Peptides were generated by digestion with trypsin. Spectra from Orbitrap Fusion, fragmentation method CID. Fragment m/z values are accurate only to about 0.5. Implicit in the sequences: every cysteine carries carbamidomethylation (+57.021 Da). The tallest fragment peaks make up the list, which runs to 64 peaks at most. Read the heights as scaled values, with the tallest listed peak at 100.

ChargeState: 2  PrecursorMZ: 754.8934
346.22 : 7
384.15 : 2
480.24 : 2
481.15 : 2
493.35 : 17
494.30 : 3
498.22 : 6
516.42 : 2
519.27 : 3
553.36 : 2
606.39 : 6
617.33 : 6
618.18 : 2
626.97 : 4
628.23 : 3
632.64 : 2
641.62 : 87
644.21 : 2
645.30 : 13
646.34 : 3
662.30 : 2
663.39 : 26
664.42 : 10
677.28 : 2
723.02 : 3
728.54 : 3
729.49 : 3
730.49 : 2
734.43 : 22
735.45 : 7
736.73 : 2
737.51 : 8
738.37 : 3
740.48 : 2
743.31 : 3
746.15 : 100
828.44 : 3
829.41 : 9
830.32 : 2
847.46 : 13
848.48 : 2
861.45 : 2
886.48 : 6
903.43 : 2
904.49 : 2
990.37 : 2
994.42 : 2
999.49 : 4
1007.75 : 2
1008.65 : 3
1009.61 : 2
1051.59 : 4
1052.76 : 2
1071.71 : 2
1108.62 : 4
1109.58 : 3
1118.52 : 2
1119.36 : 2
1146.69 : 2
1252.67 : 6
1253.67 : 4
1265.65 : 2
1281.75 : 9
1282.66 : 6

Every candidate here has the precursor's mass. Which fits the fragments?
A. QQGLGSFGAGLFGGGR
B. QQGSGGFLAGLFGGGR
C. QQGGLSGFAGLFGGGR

QQGSGGFLAGLFGGGR, option B. Tally of matched b and y ions: 8 for A, 14 for B and 9 for C.

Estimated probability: 0.99
Assignments: 346.22 -> y4; 493.35 -> y5; 494.30 -> y5 isotope; 498.22 -> b6-NH3; 606.39 -> y6; 626.97 -> y14^2; 645.30 -> b7-NH3; 663.39 -> y7; 664.42 -> y7 isotope; 734.43 -> y8; 735.45 -> y8 isotope; 746.15 -> prec-H2O^2; 828.44 -> b9-H2O; 829.41 -> b9-NH3; 830.32 -> b9-NH3 isotope; 847.46 -> y9; 848.48 -> y9 isotope; 886.48 -> b10-NH3; 903.43 -> b10; 999.49 -> b11-NH3; 1051.59 -> y11; 1052.76 -> y11 isotope; 1108.62 -> y12; 1109.58 -> y12 isotope; 1252.67 -> y14; 1253.67 -> y14 isotope